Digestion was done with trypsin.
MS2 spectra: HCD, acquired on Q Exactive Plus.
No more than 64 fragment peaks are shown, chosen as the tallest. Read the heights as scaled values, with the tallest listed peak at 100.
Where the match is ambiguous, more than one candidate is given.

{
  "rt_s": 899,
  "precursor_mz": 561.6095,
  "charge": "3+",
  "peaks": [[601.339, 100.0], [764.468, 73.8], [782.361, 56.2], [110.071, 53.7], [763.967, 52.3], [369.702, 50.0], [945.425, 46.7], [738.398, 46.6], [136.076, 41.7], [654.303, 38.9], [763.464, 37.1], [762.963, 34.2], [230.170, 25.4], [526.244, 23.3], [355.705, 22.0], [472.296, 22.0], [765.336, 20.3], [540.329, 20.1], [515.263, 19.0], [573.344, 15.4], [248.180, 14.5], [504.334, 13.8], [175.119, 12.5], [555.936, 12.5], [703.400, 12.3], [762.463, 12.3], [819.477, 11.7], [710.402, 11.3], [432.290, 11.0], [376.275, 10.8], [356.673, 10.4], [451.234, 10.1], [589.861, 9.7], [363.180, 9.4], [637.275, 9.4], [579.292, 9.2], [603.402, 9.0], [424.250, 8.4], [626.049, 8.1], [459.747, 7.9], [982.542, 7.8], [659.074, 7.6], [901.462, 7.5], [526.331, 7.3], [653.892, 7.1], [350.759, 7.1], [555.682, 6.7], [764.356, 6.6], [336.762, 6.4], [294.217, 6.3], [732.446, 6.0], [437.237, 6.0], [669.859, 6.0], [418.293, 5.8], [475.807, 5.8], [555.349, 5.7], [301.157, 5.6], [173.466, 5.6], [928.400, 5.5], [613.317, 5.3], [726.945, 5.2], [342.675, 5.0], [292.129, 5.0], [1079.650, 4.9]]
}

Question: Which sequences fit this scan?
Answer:
1. (+229.16)-LEEHYQQYGMR, probability 99%

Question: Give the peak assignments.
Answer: {"110.071": "Imm-H", "136.076": "Imm-Y", "175.119": "y1+", "230.170": "cleaved tag", "292.129": "internal YQ", "363.180": "y3+", "369.702": "b4++", "451.234": "b5++", "472.296": "b2+", "515.263": "b6++", "526.244": "y4+", "555.936": "prec-NH3+++", "573.344": "a3+", "579.292": "b7++", "601.339": "b3+", "637.275": "y5-NH3+", "654.303": "y5+", "710.402": "a4+", "738.398": "b4+", "765.336": "y6-NH3+", "782.361": "y6+", "901.462": "b5+", "928.400": "y7-NH3+", "945.425": "y7+"}

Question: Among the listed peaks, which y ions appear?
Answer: y1, y3, y4, y5, y6 and y7.

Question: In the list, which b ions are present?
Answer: b2, b3, b4, b5, b6 and b7.

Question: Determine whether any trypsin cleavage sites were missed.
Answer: No.